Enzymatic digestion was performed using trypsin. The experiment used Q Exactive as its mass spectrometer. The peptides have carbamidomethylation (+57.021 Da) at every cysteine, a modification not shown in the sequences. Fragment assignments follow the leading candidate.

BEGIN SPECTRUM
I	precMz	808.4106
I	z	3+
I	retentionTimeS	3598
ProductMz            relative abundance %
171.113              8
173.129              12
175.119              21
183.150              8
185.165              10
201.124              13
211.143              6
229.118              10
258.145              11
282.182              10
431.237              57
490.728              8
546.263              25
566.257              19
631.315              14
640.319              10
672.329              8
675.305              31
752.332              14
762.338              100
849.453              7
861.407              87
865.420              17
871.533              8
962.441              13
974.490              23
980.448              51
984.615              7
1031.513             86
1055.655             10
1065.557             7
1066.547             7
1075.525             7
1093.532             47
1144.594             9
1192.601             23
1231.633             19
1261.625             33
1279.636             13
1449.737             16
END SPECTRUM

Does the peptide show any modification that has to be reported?
Nope.

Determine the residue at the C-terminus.
Arginine, written R.

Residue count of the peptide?
Length: 22 residues.

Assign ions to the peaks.
y1 = 175.12 | y4 = 431.24 | y5 = 546.26 | y6 = 675.31 | y7 = 762.34 | y8 = 861.41 | y9 = 974.49 | y10 = 1031.51 | y11 = 1144.59 | y12 = 1231.63 | b5 = 566.26 | b6 = 752.33 | b7 = 865.42 | b8 = 980.45 | b8 2+ = 490.73 | b9 = 1093.53 | b10 = 1192.60 | b11 = 1279.64 | b11 2+ = 640.32 | b13 = 1449.74 | b8-H2O = 962.44 | b9-H2O = 1075.53 | b11-H2O = 1261.63 | b11-H2O 2+ = 631.32 | internal-IG = 171.11 | internal-SI-CO = 173.13 | internal-SI = 201.12 | internal-LD = 229.12 | internal-SIG = 258.15

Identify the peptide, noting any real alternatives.
EADHLWLDLVSIGIVSEDGAQR, confident

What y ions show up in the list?
y1, y4, y5, y6, y7, y8, y9, y10, y11 and y12.

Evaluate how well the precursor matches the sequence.
The error is -1.2 ppm, given a calculated m/z of 808.4116.

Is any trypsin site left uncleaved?
Missed sites: 0.